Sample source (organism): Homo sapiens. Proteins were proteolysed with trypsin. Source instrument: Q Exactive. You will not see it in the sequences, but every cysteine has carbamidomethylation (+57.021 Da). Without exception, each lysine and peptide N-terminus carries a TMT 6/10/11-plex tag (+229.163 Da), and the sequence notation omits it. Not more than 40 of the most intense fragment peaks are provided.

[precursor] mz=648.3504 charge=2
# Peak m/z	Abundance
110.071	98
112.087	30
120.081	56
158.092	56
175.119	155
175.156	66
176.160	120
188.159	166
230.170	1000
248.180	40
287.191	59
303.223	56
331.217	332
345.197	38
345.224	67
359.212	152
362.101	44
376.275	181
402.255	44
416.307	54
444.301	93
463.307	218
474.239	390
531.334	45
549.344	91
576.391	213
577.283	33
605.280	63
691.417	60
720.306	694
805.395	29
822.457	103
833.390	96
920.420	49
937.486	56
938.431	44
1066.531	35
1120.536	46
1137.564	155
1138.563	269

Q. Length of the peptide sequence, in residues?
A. Number of residues: 7.

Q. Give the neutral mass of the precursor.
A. 1294.686 Da. Working: subtract the proton mass 1.00728 from the m/z, then multiply by 2.

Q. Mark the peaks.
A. y1 at 376.275, y2 at 463.307, y3 at 576.391, y4 at 691.417, y5 at 822.457, y6 at 937.486, b1 at 359.212, b2 at 474.239, b3 at 605.280, b4 at 720.306, b5 at 833.390, b6 at 920.420, a1 at 331.217, a3 at 577.283, a5 at 805.395, internal DMD at 362.101, tag ion at 230.170

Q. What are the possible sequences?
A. EDMDISK (99%)